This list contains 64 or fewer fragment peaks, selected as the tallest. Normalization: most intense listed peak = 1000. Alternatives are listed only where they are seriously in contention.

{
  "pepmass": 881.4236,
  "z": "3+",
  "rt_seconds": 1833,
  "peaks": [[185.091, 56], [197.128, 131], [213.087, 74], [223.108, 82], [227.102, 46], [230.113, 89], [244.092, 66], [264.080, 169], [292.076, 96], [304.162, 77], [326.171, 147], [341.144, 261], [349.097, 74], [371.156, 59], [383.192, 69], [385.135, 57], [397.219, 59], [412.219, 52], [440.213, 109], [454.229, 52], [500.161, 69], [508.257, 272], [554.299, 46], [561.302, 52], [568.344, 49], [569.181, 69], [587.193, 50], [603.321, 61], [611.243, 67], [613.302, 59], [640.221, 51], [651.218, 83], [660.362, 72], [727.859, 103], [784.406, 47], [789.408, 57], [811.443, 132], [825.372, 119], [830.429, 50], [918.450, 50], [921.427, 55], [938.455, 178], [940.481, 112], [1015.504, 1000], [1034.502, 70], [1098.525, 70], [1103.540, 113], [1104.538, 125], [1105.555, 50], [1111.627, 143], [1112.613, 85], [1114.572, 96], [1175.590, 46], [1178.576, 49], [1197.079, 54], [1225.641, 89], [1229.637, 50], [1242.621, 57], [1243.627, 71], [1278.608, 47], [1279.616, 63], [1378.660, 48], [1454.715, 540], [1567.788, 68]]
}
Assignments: 1015.50 (y8) | 1454.72 (y12) | 508.26 (y8++) | 341.14 (int PDQ) | 326.17 (int PVE) | 197.13 (int PV) | 440.21 (int PDQV) | 727.86 (y12++) | 1114.57 (y9) | 223.11 (a2) | 304.16 (y2) | 213.09 (int PD) | 660.36 (y5) | 1243.63 (y10 13C) | 1098.53 (y20++) | 383.19 (int PVEG) | 1567.79 (y13) | 244.09 (int NE) | 613.30 (y10-NH3++) | 1242.62 (y10) | 789.41 (y6) | 185.09 (int SP) | 561.30 (y4) | 454.23 (int NELP) | 918.45 (y7) | 784.41 (y13++) | 227.10 (int PE)
Best match: YSPVEGAGANELPDQVPEEVKEER
P(correct): 0.99
Mass error: -0.7 ppm | Cleavages seen: 11 of 23 | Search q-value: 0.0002 | Precursor neutral mass: 2641.249 Da | Stretches of unproven order: Y1-V4, E5-E11, P13-D14, K21-E22, E23-R24

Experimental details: The sample was prepared from Salmonella enterica subsp. enterica serovar Cerro. Experimental condition: strain: Cerro 87; material: cell lysate pull-down; medium: LB; treatment: PT-modified DNA probe B12 pull-down. Protease: trypsin. Spectrometer: Q Exactive.